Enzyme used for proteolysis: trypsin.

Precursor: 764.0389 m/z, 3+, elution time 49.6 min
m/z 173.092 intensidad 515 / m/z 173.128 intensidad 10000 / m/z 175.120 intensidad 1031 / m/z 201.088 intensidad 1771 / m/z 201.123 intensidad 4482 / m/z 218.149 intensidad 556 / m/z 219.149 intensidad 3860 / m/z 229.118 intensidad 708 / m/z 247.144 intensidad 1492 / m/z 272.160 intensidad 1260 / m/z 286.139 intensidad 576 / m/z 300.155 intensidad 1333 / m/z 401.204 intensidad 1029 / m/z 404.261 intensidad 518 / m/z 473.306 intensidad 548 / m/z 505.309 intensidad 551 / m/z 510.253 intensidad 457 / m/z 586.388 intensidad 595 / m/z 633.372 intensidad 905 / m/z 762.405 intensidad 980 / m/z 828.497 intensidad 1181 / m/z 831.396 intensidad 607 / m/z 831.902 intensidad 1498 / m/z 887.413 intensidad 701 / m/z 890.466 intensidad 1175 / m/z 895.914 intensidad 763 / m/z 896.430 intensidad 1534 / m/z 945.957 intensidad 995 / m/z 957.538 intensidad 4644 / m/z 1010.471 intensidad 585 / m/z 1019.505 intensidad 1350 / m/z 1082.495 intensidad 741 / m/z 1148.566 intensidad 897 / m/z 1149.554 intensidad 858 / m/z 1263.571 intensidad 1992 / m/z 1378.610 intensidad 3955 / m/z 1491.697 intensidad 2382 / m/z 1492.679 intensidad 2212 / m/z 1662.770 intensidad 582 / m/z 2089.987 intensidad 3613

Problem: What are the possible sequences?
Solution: {"TVAEVEGLLDDEEQEQTTKR": "99%"}

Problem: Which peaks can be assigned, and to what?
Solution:
- 173.128: a2
- 201.123: b2
- 1378.610: y11
- 2089.987: y18
- 1491.697: y12
- 1263.571: y10
- 201.088: int. AE
- 1019.505: y8
- 300.155: int. VAE
- 272.160: b3
- 890.466: y7
- 175.120: y1
- 401.204: b4
- 762.405: y6
- 633.372: y5
- 1148.566: y9
- 895.914: y15++
- 229.118: int. EV
- 887.413: y15-NH3++
- 831.396: y14++
- 286.139: int. VEG
- 505.309: y4
- 404.261: y3
- 173.092: int. AE-CO
- 510.253: y8++

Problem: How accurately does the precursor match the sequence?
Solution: The error is -1.0 ppm relative to the theoretical m/z of 764.0397.

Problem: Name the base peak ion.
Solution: m/z 173.128 corresponds to a2, i.e. the first 2 residues (TV), charge 1+, minus CO.

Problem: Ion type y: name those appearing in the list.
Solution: y1, y3, y4, y5, y6, y7, y8, y9, y10, y11, y12, y14, y15 and y18.

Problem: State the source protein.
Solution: PWI domain-containing protein (SMACR_00784, A0A8S8ZV97), residues 612 to 631.